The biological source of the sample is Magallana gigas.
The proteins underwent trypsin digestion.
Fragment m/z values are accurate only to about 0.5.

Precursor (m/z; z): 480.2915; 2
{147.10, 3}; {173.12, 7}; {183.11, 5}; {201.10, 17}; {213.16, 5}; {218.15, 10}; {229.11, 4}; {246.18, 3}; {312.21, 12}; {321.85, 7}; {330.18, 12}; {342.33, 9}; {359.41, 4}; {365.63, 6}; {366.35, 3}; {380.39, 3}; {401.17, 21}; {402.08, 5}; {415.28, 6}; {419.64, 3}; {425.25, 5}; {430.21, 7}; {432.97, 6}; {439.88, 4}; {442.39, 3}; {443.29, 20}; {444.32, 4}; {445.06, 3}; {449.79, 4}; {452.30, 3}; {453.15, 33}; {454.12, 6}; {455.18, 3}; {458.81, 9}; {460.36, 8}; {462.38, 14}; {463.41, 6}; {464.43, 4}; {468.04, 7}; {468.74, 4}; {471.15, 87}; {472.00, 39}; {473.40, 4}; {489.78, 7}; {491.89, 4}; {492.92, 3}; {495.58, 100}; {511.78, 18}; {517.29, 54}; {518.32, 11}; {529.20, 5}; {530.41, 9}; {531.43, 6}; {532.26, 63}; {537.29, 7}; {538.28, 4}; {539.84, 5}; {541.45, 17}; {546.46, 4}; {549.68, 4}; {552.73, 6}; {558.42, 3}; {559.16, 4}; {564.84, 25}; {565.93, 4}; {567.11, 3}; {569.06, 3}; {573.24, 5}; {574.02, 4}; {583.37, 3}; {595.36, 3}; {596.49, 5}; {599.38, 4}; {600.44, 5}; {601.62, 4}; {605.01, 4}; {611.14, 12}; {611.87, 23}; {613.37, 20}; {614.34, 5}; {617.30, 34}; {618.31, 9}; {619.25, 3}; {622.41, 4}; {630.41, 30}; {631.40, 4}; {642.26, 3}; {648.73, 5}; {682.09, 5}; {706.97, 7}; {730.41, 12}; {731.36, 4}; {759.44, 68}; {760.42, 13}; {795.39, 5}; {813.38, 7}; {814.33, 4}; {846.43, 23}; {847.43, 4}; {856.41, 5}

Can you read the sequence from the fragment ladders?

With a charge of 2+, the precursor at m/z 480.2915 amounts to 958.568 Da as a neutral molecule.

y ladder as read from the C-terminus, with water plus a proton (19.018) as the base:
y1 147.10: +128.08 = K/Q
y2 246.18: +99.08 = V
y4 460.36: +214.18 = tentatively D + V, or L/I + T, order unknown
y5 517.29: +56.93 = G
y6 630.41: +113.12 = L/I
y7 759.44: +129.03 = E
y8 846.43: +86.99 = S
Final y -> MH+: 113.15 = L/I

b fragments, read from the N-terminus, starting with one proton (1.007):
b2 201.10: +200.09 = tentatively A + E, or L/I + S, or T + V, order unknown
b3 330.18: +129.08 = E
b? 813.38: +483.20 = an unassigned stretch
Subtracting water and the last b ion from MH+: 128.19 = K/Q

Combined: LSELG[214.18 Da]V(K/Q). These steps give only the mass of each gap. Any L could be I.

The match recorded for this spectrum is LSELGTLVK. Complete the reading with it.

214.18 = TL (calculated 214.132)
Peptide mass: 958.570 Da (calculated).

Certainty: firm
Peaks accounted for:
y1: 147.10
a2: 173.12
b2-H2O: 183.11
b2: 201.10
y2-NH3: 229.11
y2: 246.18
b3-H2O: 312.21
b3: 330.18
b4-H2O: 425.25
b4 or y4-NH3: 443.29
y4: 460.36
precursor-H2O++: 471.15
y5: 517.29
y5 13C: 518.32
b6-H2O: 583.37
y6-NH3: 613.37
y6-NH3 13C: 614.34
y6: 630.41
y6 13C: 631.40
y7: 759.44
y7 13C: 760.42
b8: 813.38
b8 13C: 814.33
y8: 846.43
y8 13C: 847.43